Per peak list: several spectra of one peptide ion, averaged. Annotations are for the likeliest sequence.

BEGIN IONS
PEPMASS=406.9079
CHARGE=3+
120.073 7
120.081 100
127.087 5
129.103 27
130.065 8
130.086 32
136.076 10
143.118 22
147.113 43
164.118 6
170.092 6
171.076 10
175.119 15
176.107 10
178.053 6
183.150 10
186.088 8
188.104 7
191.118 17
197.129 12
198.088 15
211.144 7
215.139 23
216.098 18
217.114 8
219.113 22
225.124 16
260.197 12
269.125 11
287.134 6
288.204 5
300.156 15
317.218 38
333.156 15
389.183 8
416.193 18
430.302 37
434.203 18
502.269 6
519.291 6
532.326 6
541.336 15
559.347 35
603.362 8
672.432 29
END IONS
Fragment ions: y1 at 147.11, y2 at 260.20, y3 at 317.22, y4 at 430.30, y5 at 559.35, y6 at 672.43, b2 at 219.11, b3 at 333.16, b4 at 434.20, y1-H2O at 129.10, y1-NH3 at 130.09, y5-H2O at 541.34, b4-H2O at 416.19, a2 at 191.12, internal-AN at 186.09, internal-NT-CO at 188.10, internal-TL-H2O at 197.13, internal-NT-H2O at 198.09, internal-TL at 215.14, internal-NT at 216.10, internal-ANT-H2O at 269.13, internal-ANT at 287.13, internal-ELG at 300.16, imm. F at 120.08
What it could be: {"FANTLLELGIK": "firm, 99%"}
Chemical formula: C57H95N13O16
Monoisotopic mass: 1217.7020 Da
Intensity explained: 76%
Bond coverage: 9 of 10
Taxon: Escherichia coli
Order not fixed by the main ion series: F1-A2

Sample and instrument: The sample under study is from Escherichia coli. Fragmentation technique: HCD.